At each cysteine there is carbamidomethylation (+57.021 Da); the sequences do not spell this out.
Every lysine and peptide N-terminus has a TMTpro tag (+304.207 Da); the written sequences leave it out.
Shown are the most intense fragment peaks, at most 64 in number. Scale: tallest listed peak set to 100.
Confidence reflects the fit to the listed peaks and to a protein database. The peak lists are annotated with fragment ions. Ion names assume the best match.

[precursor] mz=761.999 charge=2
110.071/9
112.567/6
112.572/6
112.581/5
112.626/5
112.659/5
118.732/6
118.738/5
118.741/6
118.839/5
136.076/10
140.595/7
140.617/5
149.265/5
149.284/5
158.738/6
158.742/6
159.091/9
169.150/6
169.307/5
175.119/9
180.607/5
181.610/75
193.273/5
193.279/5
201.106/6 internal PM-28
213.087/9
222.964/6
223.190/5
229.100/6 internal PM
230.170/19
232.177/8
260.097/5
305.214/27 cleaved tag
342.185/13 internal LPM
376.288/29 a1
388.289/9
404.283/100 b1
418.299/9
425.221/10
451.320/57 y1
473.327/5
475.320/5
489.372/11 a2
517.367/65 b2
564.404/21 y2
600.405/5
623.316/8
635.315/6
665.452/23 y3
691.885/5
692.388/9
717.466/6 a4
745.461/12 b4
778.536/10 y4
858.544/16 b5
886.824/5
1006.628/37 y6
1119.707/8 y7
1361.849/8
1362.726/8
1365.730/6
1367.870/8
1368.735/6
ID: VLPMLTIK
Assignment confidence: 0.99
Other contenders: -
Mods: only the fixed ones | Molecular formula: C59[13C]14H129N11[15N]4O16S | Intensity explained: 54% | Bonds covered: 6 of 7 | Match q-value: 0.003 | Species: Homo sapiens | Observed mass: 1521.983 Da | Termini: one end was not made by the enzyme

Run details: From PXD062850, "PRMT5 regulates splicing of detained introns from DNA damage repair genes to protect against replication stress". In terms of species, the sample is from Homo sapiens. Recorded for this sample: material: Merkel cell carcinoma cells. Proteins were cut into peptides with trypsin. Peptides were fragmented with HCD and the spectra were recorded on Orbitrap Eclipse.